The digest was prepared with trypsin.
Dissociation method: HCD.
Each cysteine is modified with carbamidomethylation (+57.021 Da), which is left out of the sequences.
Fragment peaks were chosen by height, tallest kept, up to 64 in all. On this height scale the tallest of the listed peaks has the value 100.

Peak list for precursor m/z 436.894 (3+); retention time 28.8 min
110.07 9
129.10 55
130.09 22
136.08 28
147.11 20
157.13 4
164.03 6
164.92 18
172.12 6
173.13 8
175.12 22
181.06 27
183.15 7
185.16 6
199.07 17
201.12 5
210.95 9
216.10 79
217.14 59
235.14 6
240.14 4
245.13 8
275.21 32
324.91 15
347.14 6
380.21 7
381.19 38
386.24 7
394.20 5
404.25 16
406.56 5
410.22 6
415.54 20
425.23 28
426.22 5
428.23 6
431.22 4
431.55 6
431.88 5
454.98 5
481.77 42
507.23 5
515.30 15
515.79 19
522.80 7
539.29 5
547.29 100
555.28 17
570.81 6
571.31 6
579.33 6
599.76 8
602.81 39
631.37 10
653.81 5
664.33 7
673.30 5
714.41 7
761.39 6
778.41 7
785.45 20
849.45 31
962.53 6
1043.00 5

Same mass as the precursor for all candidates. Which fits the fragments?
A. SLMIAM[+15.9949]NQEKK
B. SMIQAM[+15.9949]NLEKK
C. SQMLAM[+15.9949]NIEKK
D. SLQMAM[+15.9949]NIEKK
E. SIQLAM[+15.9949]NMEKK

C

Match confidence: secure
Fragment assignments: 129.10 -> y1-18, 130.09 -> y1-17, 147.11 -> y1, 199.07 -> b2-17, 216.10 -> b2, 217.14 -> int(ML-28), 245.13 -> int(ML), 275.21 -> y2, 347.14 -> b3, 381.19 -> y6-17^2, 386.24 -> y3-18, 404.25 -> y3, 425.23 -> y7^2, 431.22 -> parent-17^3, 431.55 -> parent-17^3 isotope, 481.77 -> y8^2, 515.30 -> y9-64^2, 547.29 -> y9^2, 602.81 -> y10-17^2, 631.37 -> y5, 761.39 -> y6-17, 778.41 -> y6, 785.45 -> y7-64, 849.45 -> y7, 962.53 -> y8